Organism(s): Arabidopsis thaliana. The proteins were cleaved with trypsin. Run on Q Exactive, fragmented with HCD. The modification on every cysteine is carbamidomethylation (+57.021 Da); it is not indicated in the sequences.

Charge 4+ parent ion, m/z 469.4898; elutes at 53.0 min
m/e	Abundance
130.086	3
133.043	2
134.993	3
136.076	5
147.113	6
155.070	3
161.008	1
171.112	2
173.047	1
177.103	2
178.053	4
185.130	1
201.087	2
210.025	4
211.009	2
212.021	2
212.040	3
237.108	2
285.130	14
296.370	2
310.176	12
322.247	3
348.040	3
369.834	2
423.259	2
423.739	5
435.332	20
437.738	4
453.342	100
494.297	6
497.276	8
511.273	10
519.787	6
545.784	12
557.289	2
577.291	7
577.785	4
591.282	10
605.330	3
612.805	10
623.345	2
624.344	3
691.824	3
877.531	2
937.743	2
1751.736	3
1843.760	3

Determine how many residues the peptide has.
It has 14 residues.

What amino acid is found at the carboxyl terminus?
Lysine, symbol K.

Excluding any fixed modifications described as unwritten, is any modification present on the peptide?
No modification to report.

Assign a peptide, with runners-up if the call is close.
WRDRFLFCAEAIYK (firm, 99%)

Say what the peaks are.
147.113 (y1); 310.176 (y2); 423.259 (y3); 494.297 (y4); 623.345 (y5); 437.738 (b6++); 511.273 (b7++); 591.282 (b8++); 130.086 (y1-NH3); 605.330 (y5-H2O); 133.043 (immonium C(cam)); 136.076 (immonium Y)

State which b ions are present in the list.
b6, b7 and b8.

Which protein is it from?
Ribulose bisphosphate carboxylase large chain (rbcL, O03042), residues 214 to 227.

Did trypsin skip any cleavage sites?
No cut occurred after R2 and R4, so the count is 2.

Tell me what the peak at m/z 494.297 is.
You are looking at y4 at m/z 494.297, which corresponds to the last 4 residues (AIYK), charge 1+.